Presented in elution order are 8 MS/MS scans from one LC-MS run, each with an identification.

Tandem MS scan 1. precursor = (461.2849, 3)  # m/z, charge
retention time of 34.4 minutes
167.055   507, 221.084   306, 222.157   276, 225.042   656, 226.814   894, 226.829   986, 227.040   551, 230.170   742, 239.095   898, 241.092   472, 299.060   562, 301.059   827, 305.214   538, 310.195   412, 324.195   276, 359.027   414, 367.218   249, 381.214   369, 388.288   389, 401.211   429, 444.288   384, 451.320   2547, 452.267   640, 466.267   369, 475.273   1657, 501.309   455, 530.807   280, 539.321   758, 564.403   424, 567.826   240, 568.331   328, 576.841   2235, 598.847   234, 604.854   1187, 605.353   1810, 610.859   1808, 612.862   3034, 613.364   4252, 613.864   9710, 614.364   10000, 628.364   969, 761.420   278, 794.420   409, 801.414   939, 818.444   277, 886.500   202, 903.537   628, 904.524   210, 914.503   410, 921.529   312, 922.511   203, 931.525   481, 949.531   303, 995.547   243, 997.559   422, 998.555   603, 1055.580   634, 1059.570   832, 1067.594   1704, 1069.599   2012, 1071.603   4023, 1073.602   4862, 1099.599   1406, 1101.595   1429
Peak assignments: {"y1+ +K[+304.2071]": 451.320, "y2+ +L": 564.403, "y6+": 921.529, "b3++ +[+304.2071]-RGE": 324.195, "b4+ +N": 761.420, "b4++": 381.214, "b5+ +G": 818.444, "b6+ +L": 931.525, "b6++": 466.267, "y6-H2O++": 452.267, "b2-NH3+": 501.309, "b5-NH3+": 801.414, "b5-NH3++": 401.211, "b6-NH3+": 914.503, "a6+": 903.537, "tag ion": 305.214}
Match: [+304.2071]-RGENGLK[+304.2071]
ID confidence: 90%
Mods: a TMTpro tag on the N-terminus and a TMTpro tag on K7; Formula: C47[13C]14H106N14[15N]4O17; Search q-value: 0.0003

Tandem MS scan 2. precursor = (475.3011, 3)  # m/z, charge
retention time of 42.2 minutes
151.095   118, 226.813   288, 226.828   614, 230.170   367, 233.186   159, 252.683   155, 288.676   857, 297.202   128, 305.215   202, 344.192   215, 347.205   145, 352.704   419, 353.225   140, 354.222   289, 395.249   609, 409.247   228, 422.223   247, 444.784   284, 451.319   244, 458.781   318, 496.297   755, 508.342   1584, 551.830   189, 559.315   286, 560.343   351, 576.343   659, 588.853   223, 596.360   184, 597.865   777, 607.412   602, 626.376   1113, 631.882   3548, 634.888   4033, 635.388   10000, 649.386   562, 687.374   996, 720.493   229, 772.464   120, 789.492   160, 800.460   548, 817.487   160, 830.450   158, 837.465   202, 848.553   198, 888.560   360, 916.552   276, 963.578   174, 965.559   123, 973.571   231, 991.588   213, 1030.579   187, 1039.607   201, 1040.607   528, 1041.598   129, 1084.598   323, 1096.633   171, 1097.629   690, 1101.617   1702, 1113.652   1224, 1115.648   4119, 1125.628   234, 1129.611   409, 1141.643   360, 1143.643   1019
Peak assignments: {"y1+ +K[+304.2071]": 451.319, "y2+ +G": 508.342, "y3+ +V": 607.412, "y4+ +L": 720.493, "y5+ +Q": 848.553, "y6+ +D": 963.578, "b2+ +[+304.2071]-RD": 576.343, "b2++": 288.676, "b3++ +Q": 352.704, "b4+ +L": 817.487, "b4++": 409.247, "b5+ +V": 916.552, "b5++": 458.781, "b6+ +G": 973.571, "b2-NH3+": 559.315, "b3-NH3+": 687.374, "b3-NH3++": 344.192, "b4-NH3+": 800.460, "a4+": 789.492, "a5+": 888.560, "tag ion": 305.215}
Match: [+304.2071]-RDQLVGK[+304.2071]
ID confidence: 99%
Mods: a TMTpro tag on the N-terminus and a TMTpro tag on K7; Formula: C50[13C]14H112N14[15N]4O17; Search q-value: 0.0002

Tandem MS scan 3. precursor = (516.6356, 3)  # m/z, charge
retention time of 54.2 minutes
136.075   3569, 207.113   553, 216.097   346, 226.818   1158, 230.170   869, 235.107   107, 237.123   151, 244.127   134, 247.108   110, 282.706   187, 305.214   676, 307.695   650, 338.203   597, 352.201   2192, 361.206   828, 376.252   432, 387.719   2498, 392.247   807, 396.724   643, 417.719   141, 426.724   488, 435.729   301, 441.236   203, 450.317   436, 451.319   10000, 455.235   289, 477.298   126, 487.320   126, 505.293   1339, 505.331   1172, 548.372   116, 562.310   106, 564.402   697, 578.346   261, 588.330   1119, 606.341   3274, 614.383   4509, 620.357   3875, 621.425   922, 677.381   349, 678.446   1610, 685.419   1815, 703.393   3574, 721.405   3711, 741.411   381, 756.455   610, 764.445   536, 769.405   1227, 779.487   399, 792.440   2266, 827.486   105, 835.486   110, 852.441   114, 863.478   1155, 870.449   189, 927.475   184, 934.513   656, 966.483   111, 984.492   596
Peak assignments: {"y1+ +K[+304.2071]": 451.319, "y2+ +Y": 614.383, "y2++": 307.695, "y3+ +A": 685.419, "y4+ +A": 756.455, "y5+ +A": 827.486, "b1+ +[+304.2071]-S": 392.247, "b2+ +I": 505.331, "b3+ +D": 620.357, "b4+ +T": 721.405, "b5+ +A": 792.440, "b6+ +A": 863.478, "b7+ +A": 934.513, "b2-H2O+": 487.320, "b4-H2O+": 703.393, "a5+": 764.445, "a6+": 835.486, "AY-CO internal": 207.113, "AY internal": 235.107, "TAA internal": 244.127, "Imm-Y": 136.075, "tag ion": 305.214}
Match: [+304.2071]-SIDTAAAYK[+304.2071]
ID confidence: 99%
Mods: a TMTpro tag on the N-terminus and a TMTpro tag on K9; Formula: C57[13C]14H116N12[15N]4O21; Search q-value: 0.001
Looks chimeric with: [+304.2071]-AETYTGGLK[+304.2071], 3+, precursor 516.64. Ions: b2+ 505.293, y2+ 564.402, b3+ 606.341, y3+ 621.425, y4+ 678.446, b4+ 769.405, b5+ 870.449, b6+ 927.475, b7+ 984.492

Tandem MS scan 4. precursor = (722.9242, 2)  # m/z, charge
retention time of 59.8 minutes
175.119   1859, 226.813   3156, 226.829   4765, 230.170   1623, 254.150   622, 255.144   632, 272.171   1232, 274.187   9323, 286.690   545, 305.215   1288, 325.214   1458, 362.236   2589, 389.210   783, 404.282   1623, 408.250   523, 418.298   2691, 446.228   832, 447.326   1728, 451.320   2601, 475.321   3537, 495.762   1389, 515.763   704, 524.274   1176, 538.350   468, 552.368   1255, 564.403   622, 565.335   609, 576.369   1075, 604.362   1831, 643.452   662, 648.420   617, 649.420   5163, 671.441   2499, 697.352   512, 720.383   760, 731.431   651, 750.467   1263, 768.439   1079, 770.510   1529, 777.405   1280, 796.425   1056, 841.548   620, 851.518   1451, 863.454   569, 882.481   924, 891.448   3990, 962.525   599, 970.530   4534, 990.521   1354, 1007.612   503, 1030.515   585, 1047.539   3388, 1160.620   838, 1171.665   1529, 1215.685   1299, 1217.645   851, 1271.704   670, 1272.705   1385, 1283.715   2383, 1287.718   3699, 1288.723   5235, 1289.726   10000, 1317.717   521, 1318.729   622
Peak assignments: {"y1+ +R": 175.119, "y2+ +V": 274.187, "y3+ +D": 389.210, "y9+": 970.530, "b1+ +[+304.2071]-G": 362.236, "b2+ +L": 475.321, "b4+ +PV": 671.441, "b5+ +V": 770.510, "b6+ +A": 841.548, "b9+ +TND": 1171.665, "a2+": 447.326, "tag ion": 305.215}
Match: [+304.2071]-GLPVVATNDVR
ID confidence: 99%
Mods: a TMTpro tag on the N-terminus; Formula: C57[13C]7H110N16[15N]2O19; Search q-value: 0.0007
Looks chimeric with: [+304.2071]-VNSDGNVGIGVTTPTK[+304.2071], 3+, precursor 723.08. Ions: y1+ 451.320, y2+ 552.368, y3+ 649.420, b4+ 720.383, y4+ 750.467, b5+ 777.405, y5+ 851.518, b6+ 891.448, b7+ 990.521, y7+ 1007.612, b8+ 1047.539, b9+ 1160.620, b10+ 1217.645

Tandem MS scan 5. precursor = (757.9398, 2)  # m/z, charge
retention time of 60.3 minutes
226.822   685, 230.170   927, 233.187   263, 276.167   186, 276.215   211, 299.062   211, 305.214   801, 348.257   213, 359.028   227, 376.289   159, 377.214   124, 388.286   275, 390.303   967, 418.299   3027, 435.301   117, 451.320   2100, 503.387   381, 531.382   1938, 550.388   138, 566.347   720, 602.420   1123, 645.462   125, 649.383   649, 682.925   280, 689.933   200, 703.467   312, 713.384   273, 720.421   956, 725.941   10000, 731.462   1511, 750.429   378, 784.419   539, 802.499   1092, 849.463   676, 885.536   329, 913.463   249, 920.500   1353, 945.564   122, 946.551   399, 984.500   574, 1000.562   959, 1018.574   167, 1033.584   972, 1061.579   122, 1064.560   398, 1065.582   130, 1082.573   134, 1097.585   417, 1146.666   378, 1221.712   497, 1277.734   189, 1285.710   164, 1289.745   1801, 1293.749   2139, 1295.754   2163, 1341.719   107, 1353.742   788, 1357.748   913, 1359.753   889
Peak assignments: {"y1+ +K[+304.2071]": 451.320, "y2+ +D": 566.347, "y3+ +M[+15.9949]": 713.384, "y4+ +A": 784.419, "y5+ +E": 913.463, "y6+ +A": 984.500, "y7+ +I": 1097.585, "b1+ +[+304.2071]-L": 418.299, "b2+ +I": 531.382, "b3+ +A": 602.420, "b4+ +E": 731.462, "b5+ +A": 802.499, "b7+ +M[+15.9949]D": 1064.560, "y3-CH4SO+": 649.383, "y4-CH4SO+": 720.421, "y5-CH4SO+": 849.463, "y6-CH4SO+": 920.500, "y7-CH4SO+": 1033.584, "b6-CH4SO+": 885.536, "b7-CH4SO+": 1000.562, "a1+": 390.303, "a2+": 503.387, "a4+": 703.467, "prec-CH4SO++": 725.941, "tag ion": 305.214}
Match: [+304.2071]-LIAEAM[+15.9949]DK[+304.2071]
ID confidence: 99%
Mods: a TMTpro tag on the N-terminus, oxidation on M6 and a TMTpro tag on K8; Formula: C54[13C]14H117N11[15N]4O20S; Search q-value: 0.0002

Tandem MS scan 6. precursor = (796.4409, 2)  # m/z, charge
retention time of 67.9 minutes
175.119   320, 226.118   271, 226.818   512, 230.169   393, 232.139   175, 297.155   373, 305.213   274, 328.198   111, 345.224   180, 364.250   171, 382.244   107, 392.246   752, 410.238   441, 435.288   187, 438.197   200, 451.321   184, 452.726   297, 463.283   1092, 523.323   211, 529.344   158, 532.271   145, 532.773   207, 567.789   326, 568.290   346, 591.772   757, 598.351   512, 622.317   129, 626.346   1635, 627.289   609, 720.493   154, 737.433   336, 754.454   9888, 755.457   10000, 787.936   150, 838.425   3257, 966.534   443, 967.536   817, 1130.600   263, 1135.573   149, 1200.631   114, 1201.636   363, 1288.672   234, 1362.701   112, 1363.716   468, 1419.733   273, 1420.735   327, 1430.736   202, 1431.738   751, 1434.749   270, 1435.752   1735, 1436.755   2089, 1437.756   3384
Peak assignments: {"y1+ +R": 175.119, "y2+ +G": 232.139, "y3+ +I": 345.224, "y5+ +AL": 529.344, "y7+ +PQ": 754.454, "y9+ +PD": 966.534, "y11+ +AY": 1200.631, "b1+ +[+304.2071]-S": 392.246, "b2+ +A": 463.283, "b3+ +Y": 626.346, "b5+ +PD": 838.425, "y3-NH3+": 328.198, "y7-NH3+": 737.433, "a1+": 364.250, "a2+": 435.288, "a3+": 598.351, "PQ internal": 226.118, "PQA internal": 297.155, "PQAL internal": 410.238, "PDPQ internal": 438.197, "PQALI internal": 523.323, "PDPQAL internal": 622.317, "tag ion": 305.213}
Match: [+304.2071]-SAYPDPQALIGR
ID confidence: 99%
Mods: a TMTpro tag on the N-terminus; Formula: C65[13C]7H115N17[15N]2O21; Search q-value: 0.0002

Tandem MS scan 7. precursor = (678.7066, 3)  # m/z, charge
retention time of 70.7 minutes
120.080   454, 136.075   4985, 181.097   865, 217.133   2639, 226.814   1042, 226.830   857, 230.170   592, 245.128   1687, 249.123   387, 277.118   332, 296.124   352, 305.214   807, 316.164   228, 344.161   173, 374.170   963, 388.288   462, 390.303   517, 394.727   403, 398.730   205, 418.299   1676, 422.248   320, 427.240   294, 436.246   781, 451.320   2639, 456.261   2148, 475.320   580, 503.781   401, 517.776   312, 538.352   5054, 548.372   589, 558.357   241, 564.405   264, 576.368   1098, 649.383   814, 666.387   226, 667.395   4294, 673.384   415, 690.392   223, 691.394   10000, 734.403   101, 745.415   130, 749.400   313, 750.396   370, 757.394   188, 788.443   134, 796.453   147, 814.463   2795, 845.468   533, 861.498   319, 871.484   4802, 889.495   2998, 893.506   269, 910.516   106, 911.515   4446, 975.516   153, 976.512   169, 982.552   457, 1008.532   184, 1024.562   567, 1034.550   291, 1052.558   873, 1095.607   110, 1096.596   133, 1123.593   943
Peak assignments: {"y1+ +K[+304.2071]": 451.320, "y2+ +S": 538.352, "y3+ +E": 667.395, "y4+ +F": 814.463, "y5+ +P": 911.515, "y5++": 456.261, "y6+ +A": 982.552, "b1+ +[+304.2071]-I": 418.299, "b2+ +G": 475.320, "b3+ +T": 576.368, "b4+ +D": 691.394, "b5+ +P": 788.443, "b6+ +T": 889.495, "b7+ +Y": 1052.558, "b8+ +A": 1123.593, "y3-H2O+": 649.383, "y4-H2O+": 796.453, "y4-H2O++": 398.730, "y5-H2O+": 893.506, "b3-H2O+": 558.357, "b4-H2O+": 673.384, "b6-H2O+": 871.484, "b7-H2O+": 1034.550, "a1+": 390.303, "a3+": 548.372, "a6+": 861.498, "a7+": 1024.562, "a8+": 1095.607, "PF-CO internal": 217.133, "PF internal": 245.128, "FE-CO internal": 249.123, "FE internal": 277.118, "APF internal": 316.164, "PFE internal": 374.170, "Imm-F": 120.080, "Imm-Y": 136.075, "tag ion": 305.214}
Match: [+304.2071]-IGTDPTYAPFESK[+304.2071]
ID confidence: 99%
Mods: a TMTpro tag on the N-terminus and a TMTpro tag on K13; Formula: C81[13C]14H146N16[15N]4O28; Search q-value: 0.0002

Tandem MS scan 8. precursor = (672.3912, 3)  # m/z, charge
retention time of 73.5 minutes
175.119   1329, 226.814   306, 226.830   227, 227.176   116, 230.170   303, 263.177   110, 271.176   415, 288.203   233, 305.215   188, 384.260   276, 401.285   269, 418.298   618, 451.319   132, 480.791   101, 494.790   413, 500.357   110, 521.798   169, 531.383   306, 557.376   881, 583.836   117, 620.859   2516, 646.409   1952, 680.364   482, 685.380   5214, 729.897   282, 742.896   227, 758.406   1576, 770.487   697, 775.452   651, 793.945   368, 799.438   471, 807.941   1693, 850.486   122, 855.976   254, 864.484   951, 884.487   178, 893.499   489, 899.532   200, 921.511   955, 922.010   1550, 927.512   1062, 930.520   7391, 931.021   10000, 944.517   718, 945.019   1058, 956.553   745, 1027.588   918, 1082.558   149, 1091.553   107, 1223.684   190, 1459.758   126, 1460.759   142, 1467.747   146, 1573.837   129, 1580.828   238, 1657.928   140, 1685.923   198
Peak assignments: {"y1+ +R": 175.119, "y2+ +L": 288.203, "y3+ +L": 401.285, "y4+ +V": 500.357, "y5+ +G": 557.376, "y7+ +NV": 770.487, "y8+ +E": 899.532, "y9+ +G": 956.553, "y10+ +A": 1027.588, "y12++ +GR": 620.859, "y13++ +E": 685.380, "y14++ +D": 742.896, "y15++ +L": 799.438, "b1+ +[+304.2071]-L": 418.298, "b2+ +L": 531.383, "b3+ +D": 646.409, "b4+ +E": 775.452, "b6++ +GR": 494.790, "b10++": 680.364, "b11++ +V": 729.897, "b12++ +G": 758.406, "b13++ +V": 807.941, "b14++ +L": 864.484, "y2-NH3+": 271.176, "y3-NH3+": 384.260, "y11-NH3++": 583.836, "y12-NH3+": 1223.684, "y14-NH3+": 1467.747, "y15-NH3+": 1580.828, "b7-NH3++": 521.798, "b14-NH3++": 855.976, "LL internal": 227.176, "tag ion": 305.215}
Match: [+304.2071]-LLDEGRAGENVGVLLR
ID confidence: 99%
Mods: a TMTpro tag on the N-terminus; Formula: C81[13C]7H152N24[15N]2O27; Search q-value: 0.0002

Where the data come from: Proteolysis was carried out with trypsin. Measurements were performed with Orbitrap Fusion Lumos as the instrument.